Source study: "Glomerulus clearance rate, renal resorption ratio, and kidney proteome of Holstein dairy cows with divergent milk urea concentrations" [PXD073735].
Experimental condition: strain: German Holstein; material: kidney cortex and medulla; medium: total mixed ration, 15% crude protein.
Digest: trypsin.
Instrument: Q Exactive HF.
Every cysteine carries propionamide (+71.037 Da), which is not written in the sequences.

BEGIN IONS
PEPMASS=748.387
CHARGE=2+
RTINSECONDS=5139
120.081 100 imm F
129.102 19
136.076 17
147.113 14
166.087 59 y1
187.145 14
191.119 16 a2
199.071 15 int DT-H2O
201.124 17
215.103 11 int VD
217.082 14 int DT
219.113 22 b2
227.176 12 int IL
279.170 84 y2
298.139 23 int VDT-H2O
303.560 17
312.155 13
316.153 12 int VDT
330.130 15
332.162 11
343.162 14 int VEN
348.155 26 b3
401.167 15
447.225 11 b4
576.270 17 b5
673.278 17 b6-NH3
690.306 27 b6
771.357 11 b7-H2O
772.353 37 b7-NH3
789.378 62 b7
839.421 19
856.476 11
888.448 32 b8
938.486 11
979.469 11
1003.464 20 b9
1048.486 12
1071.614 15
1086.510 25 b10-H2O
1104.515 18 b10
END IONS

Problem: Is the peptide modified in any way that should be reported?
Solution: Nope.

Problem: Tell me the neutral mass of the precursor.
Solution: 1494.759 Da, which is the difference m/z − 1.00728 multiplied by 2.

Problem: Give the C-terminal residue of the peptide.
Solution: Phenylalanine, written F.

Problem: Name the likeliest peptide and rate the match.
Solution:
#1 FAEVENVVDTILF, probability 99%

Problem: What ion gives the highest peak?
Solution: m/z: 120.081 | Ion: imm F | Description: the immonium ion of phenylalanine